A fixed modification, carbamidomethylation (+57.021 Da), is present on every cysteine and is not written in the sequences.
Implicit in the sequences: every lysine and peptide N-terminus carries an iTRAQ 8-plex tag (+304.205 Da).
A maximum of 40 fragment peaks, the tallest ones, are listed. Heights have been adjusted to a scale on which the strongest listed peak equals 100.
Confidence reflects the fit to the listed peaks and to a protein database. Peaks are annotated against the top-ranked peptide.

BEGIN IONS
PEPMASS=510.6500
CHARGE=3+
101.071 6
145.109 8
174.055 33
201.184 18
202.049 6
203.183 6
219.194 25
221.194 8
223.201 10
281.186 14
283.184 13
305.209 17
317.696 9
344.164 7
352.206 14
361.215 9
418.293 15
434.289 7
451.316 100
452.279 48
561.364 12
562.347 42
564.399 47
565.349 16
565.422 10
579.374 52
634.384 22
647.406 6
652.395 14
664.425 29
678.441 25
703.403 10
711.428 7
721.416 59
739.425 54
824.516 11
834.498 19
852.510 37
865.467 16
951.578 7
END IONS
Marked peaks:
101.071 immonium Q
305.209 tag ion
434.289 y1-NH3
451.316 y1
452.279 b1
561.364 y2-H2O
562.347 y2-NH3
579.374 y2
634.384 b3-H2O
652.395 b3
678.441 y3
711.428 a4
721.416 b4-H2O
739.425 b4
824.516 a5
834.498 b5-H2O
852.510 b5
951.578 b6
Proposed sequence: FLSSLVQK
Match probability: 90%
Mods: only the fixed ones; Calculated mass: 1528.9438 Da; Mass error: -10.2 ppm; Intensity explained: 62%; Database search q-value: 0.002; Protein match: Importin N-terminal domain-containing protein (PHATRDRAFT_21667, B7G3I0); Protein positions: 321-328

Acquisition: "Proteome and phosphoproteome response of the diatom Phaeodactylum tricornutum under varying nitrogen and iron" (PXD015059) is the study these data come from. The sample was obtained from Phaeodactylum tricornutum. Conditions of this sample: material: cells. Enzymatic digestion was performed using trypsin. MS/MS acquired on LTQ Orbitrap Velos.